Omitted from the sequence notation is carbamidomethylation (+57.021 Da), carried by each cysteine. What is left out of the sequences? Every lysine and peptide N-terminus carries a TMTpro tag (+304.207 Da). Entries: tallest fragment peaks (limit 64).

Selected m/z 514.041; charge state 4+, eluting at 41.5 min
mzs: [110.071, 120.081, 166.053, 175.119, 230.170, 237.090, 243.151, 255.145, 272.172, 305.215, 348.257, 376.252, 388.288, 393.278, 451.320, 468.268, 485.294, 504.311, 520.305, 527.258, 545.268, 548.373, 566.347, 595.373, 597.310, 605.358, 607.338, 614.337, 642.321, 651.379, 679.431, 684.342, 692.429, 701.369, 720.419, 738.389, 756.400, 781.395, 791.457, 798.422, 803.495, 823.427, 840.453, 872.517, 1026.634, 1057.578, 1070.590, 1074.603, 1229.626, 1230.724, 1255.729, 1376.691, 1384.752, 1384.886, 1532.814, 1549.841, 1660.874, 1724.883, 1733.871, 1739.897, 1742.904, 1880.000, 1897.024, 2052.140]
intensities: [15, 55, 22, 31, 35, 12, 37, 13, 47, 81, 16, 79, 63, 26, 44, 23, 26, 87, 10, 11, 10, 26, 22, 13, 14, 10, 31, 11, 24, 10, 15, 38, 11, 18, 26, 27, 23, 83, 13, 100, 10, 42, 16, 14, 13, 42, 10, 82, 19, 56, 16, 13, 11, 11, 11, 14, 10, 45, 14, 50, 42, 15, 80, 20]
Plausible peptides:
* AQFGDKPSEGRPR (0.99)
Elemental formula: C77[13C]14H147N23[15N]4O26
Explained intensity: 48%
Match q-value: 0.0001
Precursor neutral mass: 2052.135 Da
Order not fixed by the main ion series: G4-D5, G10-R11
Marked peaks:
- y1, 175.119
- y2, 272.172
- y4, 485.294
- y4 2+, 243.151
- y5, 614.337
- y6, 701.369
- y7, 798.422
- y8, 1230.724
- y11, 1549.841
- b1, 376.252
- b2, 504.311
- b3, 651.379
- b5, 823.427
- b6, 1255.729
- y2-NH3, 255.145
- y5-NH3, 597.310
- y6-NH3, 684.342
- y7-NH3, 781.395
- y10-H2O, 1384.752
- y11-NH3, 1532.814
- y12-NH3, 1660.874
- a1, 348.257
- int. PSEGR, 527.258
- int. GDK, 605.358
- Imm-F, 120.081
- tag ion, 305.215

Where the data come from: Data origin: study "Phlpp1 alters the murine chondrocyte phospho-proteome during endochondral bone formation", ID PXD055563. The sample is from Mus musculus. Conditions of this sample: material: chondrocytes; extract: total protein (unenriched); fraction: 08. Proteins were cut into peptides with trypsin. Which instrument? Orbitrap Fusion Lumos.